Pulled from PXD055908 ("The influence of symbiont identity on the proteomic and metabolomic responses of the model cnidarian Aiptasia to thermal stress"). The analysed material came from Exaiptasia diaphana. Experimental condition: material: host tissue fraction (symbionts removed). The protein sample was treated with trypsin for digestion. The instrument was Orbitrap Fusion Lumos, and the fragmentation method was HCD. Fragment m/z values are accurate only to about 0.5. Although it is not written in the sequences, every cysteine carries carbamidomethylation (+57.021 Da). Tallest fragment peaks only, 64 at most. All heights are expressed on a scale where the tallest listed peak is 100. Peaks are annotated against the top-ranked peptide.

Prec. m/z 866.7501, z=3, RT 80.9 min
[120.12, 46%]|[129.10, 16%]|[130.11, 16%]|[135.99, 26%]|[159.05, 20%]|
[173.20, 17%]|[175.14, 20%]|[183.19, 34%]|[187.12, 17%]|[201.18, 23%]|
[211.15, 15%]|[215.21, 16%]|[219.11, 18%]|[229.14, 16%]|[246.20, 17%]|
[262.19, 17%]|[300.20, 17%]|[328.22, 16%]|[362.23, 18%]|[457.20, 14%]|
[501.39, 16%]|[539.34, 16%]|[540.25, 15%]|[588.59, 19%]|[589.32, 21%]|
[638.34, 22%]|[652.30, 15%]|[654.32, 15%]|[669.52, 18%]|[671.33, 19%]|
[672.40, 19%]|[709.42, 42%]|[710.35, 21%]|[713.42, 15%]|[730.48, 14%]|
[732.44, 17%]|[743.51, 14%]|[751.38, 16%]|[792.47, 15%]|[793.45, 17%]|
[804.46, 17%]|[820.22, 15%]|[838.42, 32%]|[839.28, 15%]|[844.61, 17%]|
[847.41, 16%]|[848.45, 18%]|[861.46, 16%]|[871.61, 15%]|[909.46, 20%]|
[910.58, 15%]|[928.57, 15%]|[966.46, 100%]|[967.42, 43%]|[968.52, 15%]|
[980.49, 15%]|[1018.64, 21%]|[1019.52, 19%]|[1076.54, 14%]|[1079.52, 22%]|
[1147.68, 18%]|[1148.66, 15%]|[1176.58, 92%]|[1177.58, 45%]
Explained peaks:
m/z 175.14: y1 +R
m/z 262.19: y2 +S
m/z 652.30: y5 +CTE
m/z 709.42: y6 +G
m/z 838.42: y7 +E
m/z 909.46: y8 +A
m/z 966.46: y9 +G
m/z 1079.52: y10 +I
m/z 362.23: b3 +VFD
m/z 638.34: b5 +YI
m/z 751.38: b6 +L
m/z 980.49: b8 +ND
m/z 229.14: b2-18
m/z 848.45: b7-17
m/z 1076.54: b9-17
m/z 219.11: a2
m/z 1176.58: y11 or y21^2
m/z 120.12: imm. F
m/z 135.99: imm. Y
m/z 710.35: y6 iso1
m/z 839.28: y7 iso1
m/z 910.58: y8 iso1
m/z 967.42: y9 iso1
Ranking:
1. VFDYILNDLTDLPIGAEGCTESR	confident
Modifications: only the fixed ones; Chemical formula: C113H176N28O40S; Theoretical neutral mass: 2597.2319 Da; Matched intensity: 48%; Bond coverage: 12 of 22; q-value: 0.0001; Source protein: PABS domain-containing protein (A0A913Y483); Location: 273-295; Protein's organism: Exaiptasia diaphana; Observed mass: 2597.228 Da